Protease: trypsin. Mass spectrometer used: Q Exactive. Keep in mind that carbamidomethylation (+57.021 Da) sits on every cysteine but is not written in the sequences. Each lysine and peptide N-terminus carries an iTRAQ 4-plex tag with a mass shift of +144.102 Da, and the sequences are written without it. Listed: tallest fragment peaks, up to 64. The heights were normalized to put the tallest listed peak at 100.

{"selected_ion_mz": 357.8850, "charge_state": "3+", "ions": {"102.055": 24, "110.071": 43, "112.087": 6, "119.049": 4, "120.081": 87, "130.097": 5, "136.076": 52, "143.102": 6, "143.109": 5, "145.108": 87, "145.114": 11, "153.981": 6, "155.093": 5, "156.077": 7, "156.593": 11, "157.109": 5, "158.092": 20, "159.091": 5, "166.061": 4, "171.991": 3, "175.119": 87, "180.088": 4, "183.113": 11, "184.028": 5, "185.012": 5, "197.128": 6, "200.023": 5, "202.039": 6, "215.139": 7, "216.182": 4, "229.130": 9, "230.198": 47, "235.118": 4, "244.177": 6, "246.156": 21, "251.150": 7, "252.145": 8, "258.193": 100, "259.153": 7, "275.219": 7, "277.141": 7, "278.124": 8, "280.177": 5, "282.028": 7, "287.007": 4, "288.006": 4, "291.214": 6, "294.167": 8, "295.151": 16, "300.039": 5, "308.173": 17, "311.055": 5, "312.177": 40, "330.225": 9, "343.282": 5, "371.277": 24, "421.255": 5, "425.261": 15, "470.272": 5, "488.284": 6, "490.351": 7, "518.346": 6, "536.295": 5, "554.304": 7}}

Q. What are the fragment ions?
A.
| m/z | ion |
|---|---|
| 175.119 | y1+ |
| 312.177 | y2+ |
| 156.593 | y2++ |
| 425.261 | y3+ |
| 554.304 | y4+ |
| 258.193 | b1+ |
| 371.277 | b2+ |
| 518.346 | b3+ |
| 157.109 | y1-H2O+ |
| 158.092 | y1-NH3+ |
| 294.167 | y2-H2O+ |
| 295.151 | y2-NH3+ |
| 536.295 | y4-H2O+ |
| 230.198 | a1+ |
| 343.282 | a2+ |
| 490.351 | a3+ |
| 251.150 | int. IH |
| 102.055 | imm(E) |
| 110.071 | imm(H) |
| 112.087 | imm(R-NH3) |
| 120.081 | imm(F) |
| 145.108 | cleaved tag |

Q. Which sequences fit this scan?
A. LIFEIHR, probability 0.99